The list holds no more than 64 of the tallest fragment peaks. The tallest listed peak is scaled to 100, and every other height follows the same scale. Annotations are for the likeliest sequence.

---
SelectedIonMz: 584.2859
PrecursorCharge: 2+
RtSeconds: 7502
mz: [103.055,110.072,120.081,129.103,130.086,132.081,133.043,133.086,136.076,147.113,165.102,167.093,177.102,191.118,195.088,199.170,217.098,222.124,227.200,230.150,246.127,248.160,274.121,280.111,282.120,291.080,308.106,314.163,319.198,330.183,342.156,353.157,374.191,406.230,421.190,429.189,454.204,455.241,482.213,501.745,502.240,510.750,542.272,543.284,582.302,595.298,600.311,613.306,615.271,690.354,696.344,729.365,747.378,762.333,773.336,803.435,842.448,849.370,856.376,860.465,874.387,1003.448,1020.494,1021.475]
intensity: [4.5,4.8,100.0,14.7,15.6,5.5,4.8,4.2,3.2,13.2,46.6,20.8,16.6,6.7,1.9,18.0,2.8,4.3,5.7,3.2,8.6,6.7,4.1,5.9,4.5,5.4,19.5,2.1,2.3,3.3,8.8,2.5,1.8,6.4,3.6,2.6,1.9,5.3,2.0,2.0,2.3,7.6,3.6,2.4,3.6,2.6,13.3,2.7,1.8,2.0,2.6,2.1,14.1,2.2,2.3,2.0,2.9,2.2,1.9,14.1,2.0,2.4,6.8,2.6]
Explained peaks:
y1 +K 147.113
y2 +T 248.160
y3 +A 319.198
y4 +S 406.230
y5 +H(+57.02) 600.311
y6 +F 747.378
y6++ 374.191
y7 +L 860.465
y8 +C(+57.02) 1020.494
y8++ 510.750
b2 +FC(+57.02) 308.106
b3 +L 421.190
b5 +FH(+57.02) 762.333
b6 +S 849.370
y1-H2O 129.103
y1-NH3 130.086
y2-H2O 230.150
y5-H2O 582.302
y6-H2O 729.365
y7-H2O 842.448
y8-H2O++ 501.745
y8-NH3++ 502.240
b8-H2O 1003.448
a2 280.111
internal-C(+57.02)L-CO 246.127
internal-C(+57.02)L 274.121
internal-H(+57.02)S 282.120
internal-FH(+57.02)-CO 314.163
internal-FH(+57.02) 342.156
internal-H(+57.02)SA 353.157
internal-FH(+57.02)S 429.189
internal-H(+57.02)SAT 454.204
internal-LFH(+57.02) 455.241
internal-LFH(+57.02)S 542.272
internal-C(+57.02)LFH(+57.02) 615.271
imm(H) 110.072
imm(F) 120.081
imm(C(cam)) 133.043
First choice: FC(+57.02)LFH(+57.02)SATK (medium)
Precursor neutral mass: 1166.557 Da

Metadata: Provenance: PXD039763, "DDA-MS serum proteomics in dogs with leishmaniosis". Sample: Canis lupus familiaris. The sample: material: serum; extract: SCX elution 100 mM NH4HCO3. The peptides result from digestion with trypsin. These spectra were measured on Q Exactive.